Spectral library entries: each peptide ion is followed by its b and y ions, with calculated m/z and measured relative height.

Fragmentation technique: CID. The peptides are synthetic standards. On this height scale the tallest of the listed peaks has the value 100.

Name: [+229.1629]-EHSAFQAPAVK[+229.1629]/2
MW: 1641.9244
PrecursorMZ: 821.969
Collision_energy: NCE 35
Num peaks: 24
359.213 15 b1
376.276 30 y1
465.238 2 b6^2+
475.344 13 y2
496.272 16 b2
500.756 4 b7^2+
546.381 5 y3
583.304 14 b3
584.801 5 b9^2+
634.335 6 b10^2+
643.434 100 y4
654.341 21 b4
714.471 37 y5
801.409 23 b5
842.530 14 y6
929.468 36 b6
989.598 20 y7
1000.505 49 b7
1060.635 13 y8
1097.558 1 b8
1147.667 17 y9
1168.595 8 b9
1267.663 17 b10
1284.726 12 y10

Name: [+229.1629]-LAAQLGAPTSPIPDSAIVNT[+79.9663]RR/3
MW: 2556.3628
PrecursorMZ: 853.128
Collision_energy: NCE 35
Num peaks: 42
313.642 7 y4^2+
331.220 13 y2
343.254 20 b1
414.291 25 b2
419.718 7 y6^2+
455.237 6 y7^2+
485.328 18 b3
498.753 32 y8^2+
512.234 11 y3
556.266 50 y9^2+
604.793 74 y10^2+
613.387 52 b4
626.277 16 y4
661.335 31 y11^2+
709.861 20 y12^2+
725.345 24 y5
726.471 52 b5
753.377 20 y13^2+
783.493 100 b6
803.901 58 y14^2+
838.430 40 y6
854.530 12 b7
887.946 10 y16^2+
909.467 5 y7
951.582 10 b8
972.999 23 y18^2+
996.499 22 y8
1037.028 10 y19^2+
1052.630 25 b9
1072.547 12 y20^2+
1108.065 12 y21^2+
1111.526 23 y9
1139.662 33 b10
1192.133 16 b21^2+
1208.578 39 y10
1236.715 2 b11
1321.662 9 y11
1349.799 41 b12
1418.715 8 y12
1505.747 3 y13
1561.879 17 b14
1648.911 2 b15

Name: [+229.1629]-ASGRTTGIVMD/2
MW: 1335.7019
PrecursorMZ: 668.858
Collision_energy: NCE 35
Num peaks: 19
265.085 4 y2
301.207 5 b1
351.708 2 b5^2+
388.239 2 b2
402.232 2 b6^2+
430.743 5 b7^2+
445.261 1 b3
487.285 23 b8^2+
534.259 2 y5
536.819 81 b9^2+
601.362 5 b4
602.339 100 b10^2+
702.410 1 b5
803.457 1 b6
860.479 1 b7
949.477 2 y9
973.563 9 b8
1036.509 7 y10
1072.631 12 b9

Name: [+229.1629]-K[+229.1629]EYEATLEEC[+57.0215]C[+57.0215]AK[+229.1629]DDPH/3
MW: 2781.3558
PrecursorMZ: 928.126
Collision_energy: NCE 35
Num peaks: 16
504.792 1 b4^2+
540.310 1 b5^2+
590.834 1 b6^2+
647.376 2 b7^2+
711.898 4 b8^2+
776.419 4 b9^2+
856.434 2 b10^2+
879.534 2 b3
887.901 2 y13^2+
911.478 2 y6
971.968 1 b12^2+
1008.577 1 b4
1150.597 3 b13^2+
1208.111 8 b14^2+
1265.624 100 b15^2+
1314.150 2 b16^2+

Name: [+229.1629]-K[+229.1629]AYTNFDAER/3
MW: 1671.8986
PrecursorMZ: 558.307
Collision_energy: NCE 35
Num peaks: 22
175.119 7 y1
294.218 3 b1^2+
329.736 5 b2^2+
375.199 23 y3
376.172 5 y6^2+
411.268 9 b3^2+
461.792 4 b4^2+
490.226 2 y4
508.228 1 y8^2+
518.813 12 b5^2+
543.746 11 y9^2+
587.428 3 b1
592.347 6 b6^2+
637.294 2 y5
649.861 100 b7^2+
658.465 2 b2
685.379 18 b8^2+
749.901 22 b9^2+
751.337 5 y6
852.385 4 y7
1015.448 1 y8
1086.485 3 y9

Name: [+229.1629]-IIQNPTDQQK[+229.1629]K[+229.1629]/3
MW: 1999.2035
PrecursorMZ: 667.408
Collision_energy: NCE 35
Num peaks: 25
343.254 19 b1
367.270 4 y2^2+
376.276 17 y1
431.300 5 y3^2+
456.338 15 b2
495.329 100 y4^2+
552.843 7 y5^2+
584.397 20 b3
603.366 5 y6^2+
651.893 38 y7^2+
698.440 26 b4
708.914 23 y8^2+
733.534 9 y2
772.943 11 y9^2+
795.493 2 b5
812.975 11 b10^2+
829.486 67 y10^2+
861.592 4 y3
896.540 4 b6
989.651 7 y4
1011.567 54 b7
1104.678 4 y5
1205.725 1 y6
1267.684 1 b9
1302.778 5 y7

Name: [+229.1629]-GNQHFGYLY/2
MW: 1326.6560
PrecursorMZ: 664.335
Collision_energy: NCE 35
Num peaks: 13
295.165 2 y2
333.680 11 b4^2+
401.235 1 b2
407.214 12 b5^2+
435.725 32 b6^2+
517.256 100 b7^2+
529.293 9 b3
573.798 73 b8^2+
666.352 4 b4
799.377 2 y6
813.421 8 b5
870.442 4 b6
1033.505 2 b7

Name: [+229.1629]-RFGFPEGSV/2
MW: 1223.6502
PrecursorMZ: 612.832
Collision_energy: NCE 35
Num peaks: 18
205.118 2 y2
262.140 1 y3
369.218 6 b4^2+
386.271 6 b1
417.745 7 b5^2+
482.266 100 b6^2+
488.235 31 y5
510.777 29 b7^2+
533.340 5 b2
554.293 50 b8^2+
590.361 24 b3
635.304 7 y6
692.325 6 y7
737.430 24 b4
839.393 6 y8
963.525 6 b6
1020.546 5 b7
1107.578 1 b8

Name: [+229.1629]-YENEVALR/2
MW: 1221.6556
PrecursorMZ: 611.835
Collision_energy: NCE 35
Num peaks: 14
175.119 6 y1
288.203 3 y2
359.240 4 y3
393.234 14 b1
458.309 73 y4
522.276 28 b2
587.351 5 y5
636.319 12 b3
701.394 32 y6
765.362 100 b4
830.437 27 y7
864.430 45 b5
935.467 76 b6
1048.551 46 b7

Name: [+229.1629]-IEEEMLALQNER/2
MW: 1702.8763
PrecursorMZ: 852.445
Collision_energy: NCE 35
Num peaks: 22
304.162 2 y2
343.254 22 b1
365.696 2 y6^2+
418.204 5 y3
472.297 32 b2
487.758 9 y8^2+
546.263 13 y4
601.339 31 b3
616.801 3 y10^2+
659.347 23 y5
681.322 2 y11^2+
730.382 81 y6
861.423 40 b5
974.507 100 y8
1045.544 67 b7
1103.551 44 y9
1158.628 35 b8
1232.594 42 y10
1286.686 18 b9
1361.637 61 y11
1400.729 7 b10
1529.772 26 b11

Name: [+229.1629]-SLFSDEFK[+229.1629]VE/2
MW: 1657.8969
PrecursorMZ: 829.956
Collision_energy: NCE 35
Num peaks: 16
317.202 11 b1
430.286 11 b2
577.355 13 b3
604.387 11 y3
664.387 8 b4
706.895 100 b8^2+
751.455 24 y4
756.429 87 b9^2+
779.414 47 b5
880.498 32 y5
908.456 16 b6
995.525 8 y6
1055.525 5 b7
1082.557 21 y7
1229.625 13 y8
1342.709 5 y9

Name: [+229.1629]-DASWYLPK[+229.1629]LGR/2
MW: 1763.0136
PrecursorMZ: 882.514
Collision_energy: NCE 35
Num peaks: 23
345.197 32 b1
400.271 2 y5^2+
416.234 10 b2
456.813 2 y6^2+
503.266 16 b3
538.345 2 y7^2+
631.385 4 y8^2+
674.901 4 y9^2+
689.346 18 b4
702.482 4 y4
710.405 100 b8^2+
766.948 7 b9^2+
795.458 7 b10^2+
799.535 64 y5
852.409 65 b5
912.619 25 y6
965.493 34 b6
1075.682 31 y7
1261.762 16 y8
1348.794 15 y9
1419.804 19 b8
1532.888 2 b9
1589.909 5 b10